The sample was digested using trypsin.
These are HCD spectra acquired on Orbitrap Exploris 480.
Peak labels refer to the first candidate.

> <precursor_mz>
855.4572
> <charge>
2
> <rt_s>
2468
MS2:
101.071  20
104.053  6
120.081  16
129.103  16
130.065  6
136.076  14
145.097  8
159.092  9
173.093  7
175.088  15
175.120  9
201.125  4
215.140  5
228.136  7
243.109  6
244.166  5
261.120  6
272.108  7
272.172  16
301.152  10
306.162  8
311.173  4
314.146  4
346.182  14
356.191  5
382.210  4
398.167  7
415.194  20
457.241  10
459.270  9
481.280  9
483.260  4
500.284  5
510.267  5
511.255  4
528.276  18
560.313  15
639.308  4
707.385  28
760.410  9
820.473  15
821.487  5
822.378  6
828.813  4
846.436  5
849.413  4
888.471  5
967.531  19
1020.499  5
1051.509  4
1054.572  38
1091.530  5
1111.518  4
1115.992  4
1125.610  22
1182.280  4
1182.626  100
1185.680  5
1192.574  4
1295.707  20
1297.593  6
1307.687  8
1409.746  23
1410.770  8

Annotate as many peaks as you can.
[(175.120, "y1+"), (346.182, "y3+"), (459.270, "y4+"), (560.313, "y5+"), (707.385, "y6+"), (820.473, "y7+"), (967.531, "y8+"), (1054.572, "y9+"), (1125.610, "y10+"), (1182.626, "y11+"), (1295.707, "y12+"), (1409.746, "y13+"), (173.093, "b2+"), (301.152, "b3+"), (415.194, "b4+"), (528.276, "b5+"), (760.410, "y14-H2O++"), (398.167, "b4-NH3+"), (510.267, "b5-H2O+"), (511.255, "b5-NH3+"), (639.308, "b7-NH3+"), (145.097, "a2+"), (500.284, "a5+"), (846.436, "p-H2O++"), (215.140, "TI internal"), (228.136, "NL internal"), (243.109, "QN internal"), (314.146, "AQN internal"), (356.191, "QNL internal"), (101.071, "imm Q"), (120.081, "imm F")]

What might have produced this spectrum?
* TAQNLGASFIFTIGNR: confident

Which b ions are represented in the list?
b2, b3, b4 and b5.

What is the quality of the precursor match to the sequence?
The error is +5.9 ppm relative to the theoretical m/z of 855.4521.

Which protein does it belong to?
tRNA/rRNA methyltransferase (SpoU) (Celly_3049, F0RDC4, Cellulophaga lytica), residues 29 to 44.